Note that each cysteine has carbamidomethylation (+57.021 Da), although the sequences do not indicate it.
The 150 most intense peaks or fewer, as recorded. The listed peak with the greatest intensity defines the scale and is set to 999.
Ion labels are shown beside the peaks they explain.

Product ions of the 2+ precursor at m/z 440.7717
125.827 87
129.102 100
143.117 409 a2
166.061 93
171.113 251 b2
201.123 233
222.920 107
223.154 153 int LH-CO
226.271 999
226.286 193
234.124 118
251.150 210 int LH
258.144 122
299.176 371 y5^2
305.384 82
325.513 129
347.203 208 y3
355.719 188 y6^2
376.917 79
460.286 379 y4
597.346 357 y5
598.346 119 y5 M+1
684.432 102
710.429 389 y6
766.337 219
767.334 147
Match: AVLHIATR
Match confidence: 98%
Error: -0.2 ppm; Matched intensity: 52%; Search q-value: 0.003

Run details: Organisms in this study: Synechocystis sp. PCC 6803 and Chlamydomonas reinhardtii. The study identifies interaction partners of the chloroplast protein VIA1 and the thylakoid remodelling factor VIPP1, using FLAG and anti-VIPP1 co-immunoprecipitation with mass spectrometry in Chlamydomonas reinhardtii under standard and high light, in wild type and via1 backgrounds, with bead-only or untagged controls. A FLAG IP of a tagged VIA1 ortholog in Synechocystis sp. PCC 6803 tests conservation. Recorded for this sample: extract: co-immunoprecipitation eluate, in-gel trypsin digest. Peptides were generated by digestion with trypsin. The fragmentation method was HCD.